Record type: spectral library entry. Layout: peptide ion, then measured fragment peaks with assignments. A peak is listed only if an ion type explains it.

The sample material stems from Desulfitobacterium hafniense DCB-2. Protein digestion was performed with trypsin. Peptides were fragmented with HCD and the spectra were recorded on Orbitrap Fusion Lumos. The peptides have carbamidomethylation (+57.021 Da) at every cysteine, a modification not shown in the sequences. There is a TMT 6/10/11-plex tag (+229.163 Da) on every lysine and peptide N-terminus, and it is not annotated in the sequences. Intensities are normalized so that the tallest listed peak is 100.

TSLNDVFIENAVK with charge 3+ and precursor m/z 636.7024
120.081[31] <immonium F>
158.093[2] <int. NA-CO>
186.088[2] <int. NA>
215.140[3] <int. IE-CO>
226.083[3] <int. EN-H2O>
230.078[3] <int. ND>
230.171[13] <whole tag>
233.166[8] <int. FI-CO>
243.135[3] <int. IE>
244.094[3] <int. EN>
261.161[3] <int. FI>
297.121[2] <int. ENA-H2O>
315.131[3] <int. ENA>
331.220[3] <b1+>
376.278[38] <y1+>
418.252[9] <b2+>
475.347[35] <y2+>
503.341[2] <a3+>
531.337[11] <b3+>
546.384[14] <y3+>
643.401[4] <y4-NH3+>
645.380[9] <b4+>
660.427[18] <y4+>
742.397[1] <b5-H2O+>
743.383[1] <b5-NH3+>
760.406[100] <b5+>
771.458[4] <y5-H2O+>
772.445[6] <y5-NH3+>
789.470[15] <y5+>
831.480[4] <a6+>
841.467[2] <b6-H2O+>
859.475[51] <b6+>
885.528[2] <y6-NH3+>
902.554[5] <y6+>
978.549[5] <a7+>
988.535[2] <b7-H2O+>
1006.544[34] <b7+>
1032.598[2] <y7-NH3+>
1049.623[2] <y7+>
1119.629[2] <b8+>
1120.631[2] <b8+ 13C>
1248.671[1] <b9+>
Est. probability: 0.99

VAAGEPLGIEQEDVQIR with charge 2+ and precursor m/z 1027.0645
158.093[9] <y1-NH3+>
175.119[33] <y1+>
183.150[8] <int. PL-CO>
211.145[5] <int. PL>
228.135[8] <int. VQ>
230.171[100] <whole tag>
240.099[9] <int. EQ-H2O>
258.109[6] <int. EQ>
268.166[11] <int. PLG>
271.177[9] <y2-NH3+>
288.204[6] <y2+>
301.245[46] <a1+>
329.240[59] <b1+>
372.282[11] <a2+>
373.136[4] <int. QED>
381.251[6] <int. PLGI>
399.236[4] <y3-NH3+>
400.277[47] <b2+>
416.263[9] <y3+>
443.320[7] <a3+>
471.315[27] <b3+>
510.294[6] <int. PLGIE>
515.332[73] <y4+>
528.336[24] <b4+>
629.384[24] <a5+>
630.358[11] <y5+>
638.353[5] <int. PLGIEQ>
657.379[51] <b5+>
754.432[8] <b6+>
759.401[4] <y6+>
867.516[10] <b7+>
887.461[14] <y7+>
924.538[19] <b8+>
1016.503[7] <y8+>
1037.623[8] <b9+>
1129.588[4] <y9+>
1166.666[4] <b10+>
1186.610[9] <y10+>
1379.733[5] <y12-NH3+>
1396.746[27] <y12+>
1582.811[5] <y14+>
Est. probability: 0.99

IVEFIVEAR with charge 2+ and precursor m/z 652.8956
102.055[4] <immonium E>
112.087[5] <immonium R-NH3>
120.081[13] <immonium F>
157.109[3] <y1-H2O+>
158.093[20] <y1-NH3+>
175.120[56] <y1+>
185.166[4] <int. IV-CO>
201.124[5] <int. VE-CO>
213.161[4] <int. IV>
229.119[19] <int. VE>
229.130[16] <y2-NH3+>
230.171[97] <whole tag>
233.166[5] <int. FI-CO>
246.157[100] <y2+>
261.161[6] <int. FI>
277.119[7] <int. EF>
300.157[2] <int. VEA>
315.261[40] <a1+>
342.204[4] <int. IVE>
343.256[46] <b1+>
358.174[4] <y3-NH3+>
375.200[6] <y3+>
376.188[18] <int. VEF>
390.204[5] <int. EFI>
414.329[4] <a2+>
442.325[22] <b2+>
457.242[3] <y4-NH3+>
474.269[6] <y4+>
489.273[12] <int. VEFI>
543.373[8] <a3+>
571.368[66] <b3+>
587.354[8] <y5+>
643.890[3] <precursor-H2O++>
690.442[16] <a4+>
717.390[3] <y6-NH3+>
718.437[96] <b4+>
734.422[27] <y6+>
803.526[8] <a5+>
831.521[68] <b5+>
845.455[3] <y7-H2O+>
863.465[23] <y7+>
902.596[3] <a6+>
930.589[27] <b6+>
962.533[58] <y8+>
1059.632[22] <b7+>
Est. probability: 0.99

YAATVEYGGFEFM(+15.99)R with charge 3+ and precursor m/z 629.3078
102.055[18] <immonium E>
120.081[35] <immonium F>
136.076[100] <immonium Y>
158.093[7] <y1-NH3+>
173.129[5] <int. TV-CO>
175.120[19] <y1+>
201.124[5] <int. TV>
221.093[6] <int. YG>
229.119[4] <int. VE>
230.171[34] <whole tag>
249.124[6] <int. FE-CO>
277.119[8] <int. FE>
278.115[6] <int. YGG>
365.240[7] <a1+>
393.235[21] <b1+>
405.226[19] <y3-CH4SO+>
436.278[5] <a2+>
464.273[38] <b2+>
469.225[10] <y3+>
507.315[7] <a3+>
534.269[20] <y4-CH4SO+>
535.310[57] <b3+>
598.268[11] <y4+>
608.363[12] <a4+>
618.347[49] <b4-H2O+>
636.358[96] <b4+>
681.338[10] <y5-CH4SO+>
707.432[9] <a5+>
717.415[13] <b5-H2O+>
735.427[35] <b5+>
738.359[26] <y6-CH4SO+>
795.381[69] <y7-CH4SO+>
802.357[9] <y6+>
836.475[7] <a6+>
859.379[15] <y7+>
864.470[49] <b6+>
958.445[33] <y8-CH4SO+>
1087.487[10] <y9-CH4SO+>
Est. probability: 0.99

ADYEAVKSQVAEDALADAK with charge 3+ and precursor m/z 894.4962
136.076[4] <immonium Y>
201.088[4] <int. EA>
230.171[100] <whole tag>
273.213[6] <a1+>
301.208[11] <b1+>
316.115[5] <int. AED>
376.277[30] <y1+>
416.236[47] <b2+>
447.314[82] <y2+>
562.342[20] <y3+>
579.299[11] <b3+>
618.357[12] <b7++>
633.379[20] <y4+>
661.873[11] <b8++>
680.346[9] <a4+>
708.342[32] <b4+>
716.898[5] <b9-H2O++>
725.902[30] <b9++>
746.462[11] <y5+>
751.384[10] <a5+>
775.436[14] <b10++>
779.379[40] <b5+>
810.955[12] <b11++>
817.500[23] <y6+>
850.452[5] <a6+>
875.477[8] <b12++>
878.447[27] <b6+>
902.513[4] <y13++>
932.525[12] <y7+>
932.989[33] <b13++>
968.507[12] <b14++>
1061.568[12] <y8+>
1118.081[8] <b17++>
1132.605[18] <y9+>
1231.672[7] <y10+>
1235.709[5] <b7+>
1446.762[11] <y12+>
Est. probability: 0.99